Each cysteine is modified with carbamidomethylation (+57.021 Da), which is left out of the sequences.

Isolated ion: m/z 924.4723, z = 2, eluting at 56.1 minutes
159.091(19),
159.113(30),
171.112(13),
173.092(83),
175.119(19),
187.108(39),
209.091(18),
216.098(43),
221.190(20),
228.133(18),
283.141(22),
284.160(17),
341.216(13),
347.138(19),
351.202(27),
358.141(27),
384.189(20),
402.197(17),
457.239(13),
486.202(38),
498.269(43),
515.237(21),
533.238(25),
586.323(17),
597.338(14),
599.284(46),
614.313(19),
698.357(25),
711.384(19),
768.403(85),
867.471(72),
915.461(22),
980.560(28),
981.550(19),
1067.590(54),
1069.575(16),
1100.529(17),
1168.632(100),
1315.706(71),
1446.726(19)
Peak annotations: y3+ at 351.20, y4+ at 498.27, y5+ at 597.34, y6+ at 711.38, y7+ at 768.40, y8+ at 867.47, y9+ at 980.56, y10+ at 1067.59, y11+ at 1168.63, y12+ at 1315.71, y13+ at 1446.73, b2+ at 187.11, b4+ at 402.20, b5+ at 533.24, b4-H2O+ at 384.19, a2+ at 159.11, precursor-H2O++ at 915.46, int TN at 216.10, int TNM at 347.14
Candidate: SVTNMFTSIVGNVFGFK
Estimated probability: 0.99
Formula: C85H130N20O24S
Mass error: +0.7 ppm
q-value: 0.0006
Precursor neutral mass: 1846.930 Da

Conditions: Biological source: Nicotiana benthamiana. Experimental condition: material: leaf; treatment: vehicle (DMSO). Protease: trypsin. Instrument and fragmentation method: Q Exactive, HCD.